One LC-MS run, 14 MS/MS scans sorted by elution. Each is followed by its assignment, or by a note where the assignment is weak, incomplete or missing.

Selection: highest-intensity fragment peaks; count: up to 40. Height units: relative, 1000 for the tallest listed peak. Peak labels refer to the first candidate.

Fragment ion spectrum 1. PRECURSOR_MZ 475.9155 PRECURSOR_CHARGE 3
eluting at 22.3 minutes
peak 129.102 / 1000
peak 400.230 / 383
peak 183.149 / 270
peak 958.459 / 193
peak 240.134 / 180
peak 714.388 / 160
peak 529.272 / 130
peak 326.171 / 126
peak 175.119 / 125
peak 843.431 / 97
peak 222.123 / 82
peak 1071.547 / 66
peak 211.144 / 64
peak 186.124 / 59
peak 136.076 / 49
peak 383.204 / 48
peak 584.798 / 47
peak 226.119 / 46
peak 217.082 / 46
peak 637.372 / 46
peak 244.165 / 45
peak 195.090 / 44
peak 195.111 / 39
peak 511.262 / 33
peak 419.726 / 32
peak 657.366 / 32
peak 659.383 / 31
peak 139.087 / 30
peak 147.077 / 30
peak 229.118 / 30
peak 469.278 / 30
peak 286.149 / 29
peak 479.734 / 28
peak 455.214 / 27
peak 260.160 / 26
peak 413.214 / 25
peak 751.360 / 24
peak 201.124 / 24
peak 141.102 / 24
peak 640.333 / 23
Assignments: 175.119 [y1]; 400.230 [y3]; 529.272 [y4]; 657.366 [y5]; 714.388 [y6]; 843.431 [y7]; 958.459 [y8]; 479.734 [y8++]; 1071.547 [y9]; 584.798 [y10++]; 286.149 [y2-NH3]; 383.204 [y3-NH3]; 511.262 [y4-H2O]; 413.214 [y7-H2O++]; 240.134 [b2-H2O]; 751.360 [b7-H2O]; 183.149 [internal PL-CO]; 186.124 [internal GK]; 201.124 [internal LD-CO]; 211.144 [internal PL]; 226.119 [internal PQ]; 229.118 [internal LD]; 326.171 [internal PLD]; 455.214 [internal PLDE]; 640.333 [internal PLDEGK]
Proposed peptide: EKPLDEGKEPQR [99%]
Modifications: none; Residues the ladder does not order: E1-K2, P10-Q11

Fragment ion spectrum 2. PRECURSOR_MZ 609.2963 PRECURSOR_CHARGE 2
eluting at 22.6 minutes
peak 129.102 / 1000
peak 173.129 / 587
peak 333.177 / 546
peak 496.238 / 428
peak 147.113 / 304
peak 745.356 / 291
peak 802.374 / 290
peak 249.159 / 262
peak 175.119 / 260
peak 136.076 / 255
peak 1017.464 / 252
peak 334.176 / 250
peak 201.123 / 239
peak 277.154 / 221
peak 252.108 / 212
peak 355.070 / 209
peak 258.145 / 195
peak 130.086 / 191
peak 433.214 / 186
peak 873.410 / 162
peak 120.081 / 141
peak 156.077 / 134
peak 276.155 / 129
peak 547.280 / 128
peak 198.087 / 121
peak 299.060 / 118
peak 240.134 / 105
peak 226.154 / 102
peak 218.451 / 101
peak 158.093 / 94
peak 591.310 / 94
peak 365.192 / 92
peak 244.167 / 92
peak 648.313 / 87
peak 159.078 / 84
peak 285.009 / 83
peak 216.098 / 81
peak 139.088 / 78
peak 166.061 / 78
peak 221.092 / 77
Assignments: 175.119 [y1]; 433.214 [y5]; 648.313 [y7]; 745.356 [y8]; 802.374 [y9]; 873.410 [y10]; 1017.464 [y12]; 201.123 [b2]; 258.145 [b3]; 158.093 [y1-NH3]; 240.134 [b3-H2O]; 173.129 [a2]; 198.087 [internal GSA-H2O]; 216.098 [internal GSA]
Proposed peptide: SLGSAGPSQGGGSR [99%]
Modifications: none; Residues the ladder does not order: S1-L2, S8-Q9, G10-S13

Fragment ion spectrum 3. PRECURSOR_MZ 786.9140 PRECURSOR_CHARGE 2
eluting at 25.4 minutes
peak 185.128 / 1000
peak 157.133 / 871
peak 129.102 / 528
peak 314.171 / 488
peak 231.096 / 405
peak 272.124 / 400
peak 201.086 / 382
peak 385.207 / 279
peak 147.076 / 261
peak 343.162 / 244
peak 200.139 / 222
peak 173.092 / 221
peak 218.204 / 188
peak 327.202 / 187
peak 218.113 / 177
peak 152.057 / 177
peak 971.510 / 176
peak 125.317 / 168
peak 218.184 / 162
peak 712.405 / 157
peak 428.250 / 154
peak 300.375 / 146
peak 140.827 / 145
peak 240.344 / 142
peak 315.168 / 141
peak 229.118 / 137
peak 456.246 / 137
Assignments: 147.076 [y2]; 218.113 [y3]; 185.128 [b2]; 314.171 [b3]; 385.207 [b4]; 456.246 [b5]; 712.405 [b7]; 157.133 [a2]; 428.250 [a5]; 173.092 [internal AE-CO]; 200.139 [internal AK]; 201.086 [internal AE]; 229.118 [internal EV]; 231.096 [internal TE]; 272.124 [internal AEA]; 315.168 [internal GKE]; 343.162 [internal AEAA]
Proposed peptide: LAEAAKQGKEVTEAGA [90%]
Modifications: none; Residues the ladder does not order: L1-A2, K6-Q7, G8-E13, G15-A16

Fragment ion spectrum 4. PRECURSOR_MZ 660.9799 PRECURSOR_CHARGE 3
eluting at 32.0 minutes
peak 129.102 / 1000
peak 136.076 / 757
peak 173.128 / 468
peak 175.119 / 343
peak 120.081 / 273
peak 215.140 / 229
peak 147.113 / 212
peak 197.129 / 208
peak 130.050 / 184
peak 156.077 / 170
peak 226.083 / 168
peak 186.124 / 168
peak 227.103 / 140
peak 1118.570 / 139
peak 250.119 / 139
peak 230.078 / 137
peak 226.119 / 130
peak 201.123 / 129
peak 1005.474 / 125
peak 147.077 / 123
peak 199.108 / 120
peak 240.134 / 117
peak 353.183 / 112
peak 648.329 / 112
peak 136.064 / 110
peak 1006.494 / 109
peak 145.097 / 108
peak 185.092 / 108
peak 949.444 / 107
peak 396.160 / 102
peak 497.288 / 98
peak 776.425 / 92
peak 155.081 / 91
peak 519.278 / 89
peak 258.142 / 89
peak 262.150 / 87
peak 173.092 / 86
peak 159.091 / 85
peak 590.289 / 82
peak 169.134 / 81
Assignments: 175.119 [y1]; 262.150 [y2]; 648.329 [y5]; 776.425 [y6]; 1118.570 [y9]; 130.050 [b1]; 226.083 [b2-H2O]; 136.076 [imm. Y]
Proposed peptide: [Acetyl]-SNYDNVQLNDKEEKSR [90%]
Modifications: acetylation on the N-terminus; Residues the ladder does not order: N2-Q7, L8-D10, E12-K14

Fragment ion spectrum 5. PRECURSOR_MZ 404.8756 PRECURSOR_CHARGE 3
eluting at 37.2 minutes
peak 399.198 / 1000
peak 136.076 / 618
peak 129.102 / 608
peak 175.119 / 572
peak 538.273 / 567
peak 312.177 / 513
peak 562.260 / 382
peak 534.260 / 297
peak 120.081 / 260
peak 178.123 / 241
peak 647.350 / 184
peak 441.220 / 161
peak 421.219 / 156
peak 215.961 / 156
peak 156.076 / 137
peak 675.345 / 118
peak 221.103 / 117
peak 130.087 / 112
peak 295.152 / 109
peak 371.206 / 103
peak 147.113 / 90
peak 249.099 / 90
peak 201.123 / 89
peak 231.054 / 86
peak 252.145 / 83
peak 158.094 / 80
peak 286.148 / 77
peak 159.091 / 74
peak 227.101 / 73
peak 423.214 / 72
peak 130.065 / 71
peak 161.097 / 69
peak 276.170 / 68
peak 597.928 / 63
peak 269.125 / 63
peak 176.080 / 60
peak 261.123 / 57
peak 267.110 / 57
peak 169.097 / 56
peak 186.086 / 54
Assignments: 175.119 [y1]; 312.177 [y2]; 441.220 [y3]; 538.273 [y4]; 399.198 [b3]; 562.260 [b4]; 675.345 [b5]; 158.094 [y1-NH3]; 295.152 [y2-NH3]; 423.214 [y3-H2O]; 261.123 [y4-NH3++]; 371.206 [a3]; 647.350 [a5]; 227.101 [internal PE]; 249.099 [internal EH-H2O]; 267.110 [internal EH]; 136.076 [imm. Y]
Proposed peptide: [Acetyl]-AERYIPEHR [99%]
Modifications: acetylation on the N-terminus; Residues the ladder does not order: A1-R3

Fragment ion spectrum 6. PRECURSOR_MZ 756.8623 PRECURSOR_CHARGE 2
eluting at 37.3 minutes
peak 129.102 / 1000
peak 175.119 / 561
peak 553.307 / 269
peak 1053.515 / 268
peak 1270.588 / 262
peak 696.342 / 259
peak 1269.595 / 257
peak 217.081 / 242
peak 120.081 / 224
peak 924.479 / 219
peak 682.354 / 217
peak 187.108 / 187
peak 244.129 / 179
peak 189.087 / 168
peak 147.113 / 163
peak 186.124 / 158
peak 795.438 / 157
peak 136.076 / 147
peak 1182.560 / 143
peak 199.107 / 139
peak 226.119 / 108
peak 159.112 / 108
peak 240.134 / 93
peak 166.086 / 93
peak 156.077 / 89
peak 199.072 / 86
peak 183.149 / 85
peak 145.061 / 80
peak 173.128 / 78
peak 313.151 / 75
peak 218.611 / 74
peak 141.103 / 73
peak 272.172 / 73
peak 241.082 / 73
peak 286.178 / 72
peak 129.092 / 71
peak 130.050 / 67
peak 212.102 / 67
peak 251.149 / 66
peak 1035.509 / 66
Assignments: 175.119 [y1]; 553.307 [y4]; 682.354 [y5]; 795.438 [y6]; 924.479 [y7]; 1053.515 [y8]; 1182.560 [y9]; 1269.595 [y10]; 145.061 [b2]; 244.129 [b3]; 1035.509 [y8-H2O]; 226.119 [b3-H2O]; 313.151 [b4-H2O]; 159.112 [internal VS-CO]; 187.108 [internal VS]; 189.087 [internal SE-CO]; 199.072 [internal SE-H2O]; 217.081 [internal SE]; 136.076 [imm. Y]; 1270.588 [y10 13C]
Proposed peptide: SGVSEEELESYKR [99%]
Modifications: none; Residues the ladder does not order: S1-G2, S10-K12

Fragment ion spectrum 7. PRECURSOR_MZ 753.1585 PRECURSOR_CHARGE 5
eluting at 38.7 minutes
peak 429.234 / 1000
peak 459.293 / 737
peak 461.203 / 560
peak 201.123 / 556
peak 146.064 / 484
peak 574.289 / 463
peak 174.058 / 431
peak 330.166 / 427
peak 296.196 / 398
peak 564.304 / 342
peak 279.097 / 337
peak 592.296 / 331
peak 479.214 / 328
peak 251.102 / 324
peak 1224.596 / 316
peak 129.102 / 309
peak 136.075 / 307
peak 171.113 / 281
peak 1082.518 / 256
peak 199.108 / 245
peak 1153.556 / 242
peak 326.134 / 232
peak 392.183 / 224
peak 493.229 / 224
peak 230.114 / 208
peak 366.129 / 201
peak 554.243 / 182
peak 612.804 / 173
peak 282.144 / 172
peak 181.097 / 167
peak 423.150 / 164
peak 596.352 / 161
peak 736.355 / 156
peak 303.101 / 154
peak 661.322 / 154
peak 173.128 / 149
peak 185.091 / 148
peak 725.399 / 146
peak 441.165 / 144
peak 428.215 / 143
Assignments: 459.293 [y4]; 596.352 [y5]; 725.399 [y6]; 1082.518 [y9]; 1153.556 [y10]; 1224.596 [y11]; 612.804 [y11++]; 174.058 [b1]; 303.101 [b2]; 129.102 [y1-H2O]; 146.064 [a1]; 428.215 [internal PTTQ]
Proposed peptide: [Acetyl]-MEPTTQTESTAATPKHNLENGASVAANNEEHPSKK [60%]

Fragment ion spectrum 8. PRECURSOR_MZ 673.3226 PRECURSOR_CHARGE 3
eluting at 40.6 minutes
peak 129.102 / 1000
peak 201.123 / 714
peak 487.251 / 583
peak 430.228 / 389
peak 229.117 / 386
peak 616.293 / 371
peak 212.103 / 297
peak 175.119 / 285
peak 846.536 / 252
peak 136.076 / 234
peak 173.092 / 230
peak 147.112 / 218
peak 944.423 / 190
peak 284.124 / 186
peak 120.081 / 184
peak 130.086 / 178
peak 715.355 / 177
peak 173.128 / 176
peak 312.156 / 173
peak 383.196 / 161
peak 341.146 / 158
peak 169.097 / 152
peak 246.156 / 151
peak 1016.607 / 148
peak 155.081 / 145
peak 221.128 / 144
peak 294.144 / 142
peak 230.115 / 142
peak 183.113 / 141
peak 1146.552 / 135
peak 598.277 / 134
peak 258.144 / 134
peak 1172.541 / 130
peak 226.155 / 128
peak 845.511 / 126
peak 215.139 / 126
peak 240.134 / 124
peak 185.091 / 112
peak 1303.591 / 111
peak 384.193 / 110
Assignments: 147.112 [y1]; 430.228 [y4]; 487.251 [y5]; 616.293 [y6]; 715.355 [y7]; 229.117 [b2]; 1172.541 [b11]; 1303.591 [b12]; 129.102 [y1-H2O]; 130.086 [y1-NH3]; 258.144 [y2-H2O]; 598.277 [y6-H2O]; 201.123 [a2]; 212.103 [internal GPG]; 284.124 [internal EGP]; 341.146 [internal EGPG]
Proposed peptide: VESSLRNEGAEMVEGPGEK [90%]
Modifications: none; Residues the ladder does not order: V1-E2, S3-E11, P16-E18

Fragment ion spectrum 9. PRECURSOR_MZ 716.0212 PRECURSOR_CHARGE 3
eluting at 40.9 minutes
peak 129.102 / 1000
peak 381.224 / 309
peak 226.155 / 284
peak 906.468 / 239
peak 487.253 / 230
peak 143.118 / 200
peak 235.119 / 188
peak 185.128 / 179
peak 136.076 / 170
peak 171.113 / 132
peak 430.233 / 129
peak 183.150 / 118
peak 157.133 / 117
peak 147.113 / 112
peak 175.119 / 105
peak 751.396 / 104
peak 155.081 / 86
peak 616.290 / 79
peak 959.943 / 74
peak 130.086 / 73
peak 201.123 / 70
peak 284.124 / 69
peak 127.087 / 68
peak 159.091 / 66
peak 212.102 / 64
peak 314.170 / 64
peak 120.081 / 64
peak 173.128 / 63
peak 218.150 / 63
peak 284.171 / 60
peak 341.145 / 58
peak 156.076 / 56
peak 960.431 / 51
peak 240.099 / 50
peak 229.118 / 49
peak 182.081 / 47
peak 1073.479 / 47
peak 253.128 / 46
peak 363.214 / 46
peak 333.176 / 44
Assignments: 147.113 [y1]; 333.176 [y3]; 430.233 [y4]; 487.253 [y5]; 616.290 [y6]; 959.943 [y18++]; 129.102 [y1-H2O]; 130.086 [y1-NH3]; 314.170 [b6-NH3++]
Proposed peptide: KVESSLRNEGAEMVEGPGEK [90%]
Modifications: none; Residues the ladder does not order: K1-V2, E3-V14, G18-E19

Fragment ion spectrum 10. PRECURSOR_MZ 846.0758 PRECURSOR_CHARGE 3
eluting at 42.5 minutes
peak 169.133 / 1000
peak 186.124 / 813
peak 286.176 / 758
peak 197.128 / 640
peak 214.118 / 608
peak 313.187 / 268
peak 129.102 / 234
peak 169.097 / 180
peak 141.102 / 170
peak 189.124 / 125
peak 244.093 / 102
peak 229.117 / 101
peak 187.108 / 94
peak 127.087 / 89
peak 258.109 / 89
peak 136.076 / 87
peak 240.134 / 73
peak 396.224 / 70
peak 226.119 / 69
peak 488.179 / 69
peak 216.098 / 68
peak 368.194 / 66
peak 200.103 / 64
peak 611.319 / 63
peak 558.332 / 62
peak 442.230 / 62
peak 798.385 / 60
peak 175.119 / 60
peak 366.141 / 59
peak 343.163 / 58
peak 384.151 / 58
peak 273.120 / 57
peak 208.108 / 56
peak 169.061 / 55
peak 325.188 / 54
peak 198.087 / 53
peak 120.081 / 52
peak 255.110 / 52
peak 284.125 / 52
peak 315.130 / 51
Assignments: 189.124 [y2]; 286.176 [y3]; 214.118 [b2]; 313.187 [b3]; 442.230 [b4]; 396.224 [y4-H2O]; 186.124 [a2]; 240.134 [internal PAA]; 255.110 [internal GSQ-H2O]; 273.120 [internal GSQ]; 284.125 [internal DPA]; 315.130 [internal QEG]; 325.188 [internal QPV]; 343.163 [internal VEN]; 368.194 [internal PAAQ]
Proposed peptide: NVVENEDSGPVVKDPAAQEGSQPVA [60%]

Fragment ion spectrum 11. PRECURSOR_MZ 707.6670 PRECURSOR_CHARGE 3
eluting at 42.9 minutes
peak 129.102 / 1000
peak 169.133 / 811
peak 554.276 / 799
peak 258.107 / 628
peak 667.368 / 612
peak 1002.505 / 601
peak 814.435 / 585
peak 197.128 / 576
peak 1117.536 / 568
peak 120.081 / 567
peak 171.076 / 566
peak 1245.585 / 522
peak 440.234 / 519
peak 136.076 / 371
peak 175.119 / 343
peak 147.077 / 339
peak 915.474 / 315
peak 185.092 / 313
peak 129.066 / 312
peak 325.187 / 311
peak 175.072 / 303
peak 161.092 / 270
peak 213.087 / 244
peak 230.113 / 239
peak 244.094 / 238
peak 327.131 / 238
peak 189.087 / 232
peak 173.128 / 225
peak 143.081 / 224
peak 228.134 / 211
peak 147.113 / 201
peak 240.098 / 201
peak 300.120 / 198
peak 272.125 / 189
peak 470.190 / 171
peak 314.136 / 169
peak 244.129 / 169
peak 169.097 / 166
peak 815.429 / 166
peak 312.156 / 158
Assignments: 175.119 [y1]; 440.234 [y4]; 554.276 [y5]; 667.368 [y6]; 814.435 [y7]; 915.474 [y8]; 1002.505 [y9]; 1117.536 [y10]; 1245.585 [y11]; 175.072 [b2]; 258.107 [b3-H2O]; 147.077 [a2]; 161.092 [internal ST-CO]; 169.133 [internal PV-CO]; 171.076 [internal ST-H2O]; 185.092 [internal DP-CO]; 189.087 [internal ST]; 197.128 [internal PV]; 213.087 [internal DP]; 228.134 [internal VQ]; 312.156 [internal DPV]; 325.187 [internal PVQ]; 120.081 [imm. F]
Proposed peptide: SSTSTTDPVQDSTFINGHAR [99%]
Modifications: none; Residues the ladder does not order: T3-V9, G17-A19

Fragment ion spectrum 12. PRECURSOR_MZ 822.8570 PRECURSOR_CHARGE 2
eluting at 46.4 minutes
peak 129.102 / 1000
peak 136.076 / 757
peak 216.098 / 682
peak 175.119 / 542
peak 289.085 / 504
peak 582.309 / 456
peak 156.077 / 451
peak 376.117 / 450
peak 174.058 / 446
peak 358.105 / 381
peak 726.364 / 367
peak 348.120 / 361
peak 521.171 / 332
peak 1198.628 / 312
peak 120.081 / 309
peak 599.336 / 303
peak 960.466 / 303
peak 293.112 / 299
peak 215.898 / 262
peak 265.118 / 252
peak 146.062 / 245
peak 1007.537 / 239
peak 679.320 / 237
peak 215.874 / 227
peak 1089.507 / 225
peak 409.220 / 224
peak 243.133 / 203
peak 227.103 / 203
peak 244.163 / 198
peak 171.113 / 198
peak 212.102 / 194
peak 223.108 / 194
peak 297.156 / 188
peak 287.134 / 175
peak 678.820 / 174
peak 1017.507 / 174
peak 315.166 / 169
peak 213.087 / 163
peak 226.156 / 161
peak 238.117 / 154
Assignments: 175.119 [y1]; 599.336 [y5]; 678.820 [y12++]; 174.058 [b1]; 289.085 [b2]; 376.117 [b3]; 582.309 [y5-NH3]; 726.364 [y7-NH3]; 960.466 [y9-NH3]; 1089.507 [y10-NH3]; 358.105 [b3-H2O]; 521.171 [b4-H2O]; 146.062 [a1]; 348.120 [a3]; 265.118 [internal YE-CO]; 293.112 [internal YE]; 120.081 [imm. F]; 136.076 [imm. Y]; 679.320 [y12++ 13C]
Proposed peptide: [Acetyl]-MDSYESFGSPGRNR [90%]
Modifications: acetylation on the N-terminus; Residues the ladder does not order: Y4-S9, P10-N13

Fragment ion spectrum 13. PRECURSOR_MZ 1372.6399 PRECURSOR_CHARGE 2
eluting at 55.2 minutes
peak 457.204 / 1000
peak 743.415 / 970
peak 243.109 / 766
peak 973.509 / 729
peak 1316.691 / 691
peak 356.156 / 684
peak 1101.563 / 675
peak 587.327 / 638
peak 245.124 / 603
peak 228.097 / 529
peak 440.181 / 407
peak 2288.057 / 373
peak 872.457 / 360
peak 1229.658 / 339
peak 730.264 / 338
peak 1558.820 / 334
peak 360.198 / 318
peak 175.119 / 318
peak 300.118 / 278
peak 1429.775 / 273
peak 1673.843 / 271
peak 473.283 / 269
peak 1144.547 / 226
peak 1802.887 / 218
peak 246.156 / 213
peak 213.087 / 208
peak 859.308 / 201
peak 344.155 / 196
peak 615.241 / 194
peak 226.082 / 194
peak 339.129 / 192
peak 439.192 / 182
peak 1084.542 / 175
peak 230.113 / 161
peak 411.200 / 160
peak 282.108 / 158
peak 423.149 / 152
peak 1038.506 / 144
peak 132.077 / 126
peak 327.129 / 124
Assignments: 175.119 [y1]; 246.156 [y2]; 360.198 [y3]; 473.283 [y4]; 587.327 [y5]; 743.415 [y7]; 872.457 [y8]; 973.509 [y9]; 1101.563 [y10]; 1229.658 [y11]; 1316.691 [y12]; 1429.775 [y13]; 1558.820 [y14]; 1673.843 [y15]; 1802.887 [y16]; 1038.506 [y18++]; 1144.547 [y20++]; 228.097 [b2]; 356.156 [b3]; 457.204 [b4]; 1084.542 [y10-NH3]; 339.129 [b3-NH3]; 439.192 [b4-H2O]; 440.181 [b4-NH3]; 213.087 [internal PD]; 230.113 [internal QT]; 243.109 [internal NQ]; 282.108 [internal PDS-H2O]; 300.118 [internal PDS]; 344.155 [internal NQT]; 615.241 [internal PDSWE]; 730.264 [internal PDSWED]
Proposed peptide: [Acetyl]-ANQTPDSWEDELSKQTEGVNLNAR [99%]
Modifications: acetylation on the N-terminus; Residues the ladder does not order: A1-N2, P5-D6, S7-W8, G18-V19

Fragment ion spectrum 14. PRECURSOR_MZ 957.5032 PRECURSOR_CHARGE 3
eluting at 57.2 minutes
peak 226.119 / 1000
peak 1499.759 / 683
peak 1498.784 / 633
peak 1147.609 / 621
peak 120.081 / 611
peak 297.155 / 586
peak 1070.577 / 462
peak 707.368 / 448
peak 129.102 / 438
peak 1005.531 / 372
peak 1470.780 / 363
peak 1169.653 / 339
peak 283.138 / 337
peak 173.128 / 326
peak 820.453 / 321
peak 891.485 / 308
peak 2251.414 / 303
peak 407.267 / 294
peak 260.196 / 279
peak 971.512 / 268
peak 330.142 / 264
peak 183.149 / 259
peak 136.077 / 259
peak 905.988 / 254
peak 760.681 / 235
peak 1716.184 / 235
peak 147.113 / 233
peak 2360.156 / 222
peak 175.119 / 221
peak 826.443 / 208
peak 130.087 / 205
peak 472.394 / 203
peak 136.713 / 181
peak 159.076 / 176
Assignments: 147.113 [y1]; 260.196 [y2]; 407.267 [y3]; 707.368 [y6]; 820.453 [y7]; 891.485 [y8]; 1005.531 [y9]; 1147.609 [y11]; 1070.577 [b10]; 1169.653 [b11]; 1498.784 [b15]; 130.087 [y1-NH3]; 226.119 [b3-H2O]; 129.102 [a2]; 1470.780 [a15]; 159.076 [internal TG]; 297.155 [internal PQA]; 330.142 [internal TGGN]; 120.081 [imm. F]
Proposed peptide: VGSITVDRELVTGGNPQAANALGDQFLK [90%]
Modifications: none; Residues the ladder does not order: V1-L10, T12-N15, P16-Q17, G23-Q25

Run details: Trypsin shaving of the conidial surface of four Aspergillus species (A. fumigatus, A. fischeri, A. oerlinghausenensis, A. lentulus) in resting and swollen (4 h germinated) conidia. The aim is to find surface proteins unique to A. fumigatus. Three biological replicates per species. Cleaved with trypsin. The instrument was Q Exactive HF.